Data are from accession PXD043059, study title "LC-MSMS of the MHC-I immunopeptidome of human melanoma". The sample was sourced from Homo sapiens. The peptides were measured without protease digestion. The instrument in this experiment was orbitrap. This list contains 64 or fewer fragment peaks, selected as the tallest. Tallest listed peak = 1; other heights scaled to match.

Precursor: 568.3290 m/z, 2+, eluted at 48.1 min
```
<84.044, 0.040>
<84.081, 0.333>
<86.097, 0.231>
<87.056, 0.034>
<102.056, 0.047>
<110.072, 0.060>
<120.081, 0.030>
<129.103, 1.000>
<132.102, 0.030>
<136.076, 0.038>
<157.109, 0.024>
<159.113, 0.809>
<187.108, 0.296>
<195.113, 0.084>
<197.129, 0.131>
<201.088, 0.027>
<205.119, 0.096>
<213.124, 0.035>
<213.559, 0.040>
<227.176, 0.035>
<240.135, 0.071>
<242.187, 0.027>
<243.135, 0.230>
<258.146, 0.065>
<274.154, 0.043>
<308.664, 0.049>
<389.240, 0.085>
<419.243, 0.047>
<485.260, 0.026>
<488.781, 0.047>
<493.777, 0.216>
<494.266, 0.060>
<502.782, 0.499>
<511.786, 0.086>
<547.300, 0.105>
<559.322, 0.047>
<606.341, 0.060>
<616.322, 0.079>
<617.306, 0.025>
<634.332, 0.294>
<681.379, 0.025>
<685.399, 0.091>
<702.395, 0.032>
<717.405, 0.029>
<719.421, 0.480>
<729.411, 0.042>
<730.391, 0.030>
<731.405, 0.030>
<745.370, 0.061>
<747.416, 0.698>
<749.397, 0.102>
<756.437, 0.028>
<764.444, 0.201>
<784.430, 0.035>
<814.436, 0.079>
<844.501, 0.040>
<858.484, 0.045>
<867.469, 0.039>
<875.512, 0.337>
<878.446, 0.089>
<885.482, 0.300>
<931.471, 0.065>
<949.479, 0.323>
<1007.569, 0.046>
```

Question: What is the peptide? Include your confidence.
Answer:
#1 RYVQSLKEI (0.99)

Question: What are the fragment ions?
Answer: {"747.42": "b6", "502.78": "b8^2", "719.42": "a6", "875.51": "b7", "84.08": "K-17 immonium", "634.33": "b5", "86.10": "L/I immonium", "243.14": "y2-18", "493.78": "b8-18^2", "547.30": "b4", "389.24": "y3", "616.32": "b5-18", "494.27": "b8-17^2", "606.34": "a5", "308.66": "b5-18^2", "102.06": "E immonium", "559.32": "parent-18^2", "419.24": "b3", "858.48": "b7-17", "274.15": "b4^2", "729.41": "b6-18", "84.04": "E-18 immonium", "136.08": "Y immonium", "132.10": "y1", "730.39": "b6-17", "617.31": "b5-17"}